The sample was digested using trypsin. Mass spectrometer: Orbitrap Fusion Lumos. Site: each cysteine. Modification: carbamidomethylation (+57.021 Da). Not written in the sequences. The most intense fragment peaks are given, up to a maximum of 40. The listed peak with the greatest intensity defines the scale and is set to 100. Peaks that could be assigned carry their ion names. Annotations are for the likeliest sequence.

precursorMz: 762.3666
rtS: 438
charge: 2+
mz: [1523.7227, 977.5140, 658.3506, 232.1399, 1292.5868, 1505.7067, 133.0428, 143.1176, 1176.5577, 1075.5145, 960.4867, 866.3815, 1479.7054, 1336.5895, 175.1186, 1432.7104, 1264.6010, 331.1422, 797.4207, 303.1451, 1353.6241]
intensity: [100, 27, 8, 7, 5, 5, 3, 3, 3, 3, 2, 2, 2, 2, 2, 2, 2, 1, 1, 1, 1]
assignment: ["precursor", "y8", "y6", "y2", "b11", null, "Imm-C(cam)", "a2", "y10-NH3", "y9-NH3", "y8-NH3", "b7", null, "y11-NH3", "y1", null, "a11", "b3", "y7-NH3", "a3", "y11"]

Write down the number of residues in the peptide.
13 residues.

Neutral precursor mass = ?
Using (m/z − 1.00728) × 2, the mass is 1522.719 Da.

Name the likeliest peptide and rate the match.
GLCTDYRPSLEGR
Chance of being right: 99%
Also possible: none close

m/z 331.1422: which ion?
It is b3 at m/z 331.1422: the first 3 residues (GLC), charge 1+.

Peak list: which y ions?
y1, y2, y6, y8 and y11.

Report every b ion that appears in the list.
b3, b7 and b11.

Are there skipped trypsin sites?
Zero missed sites.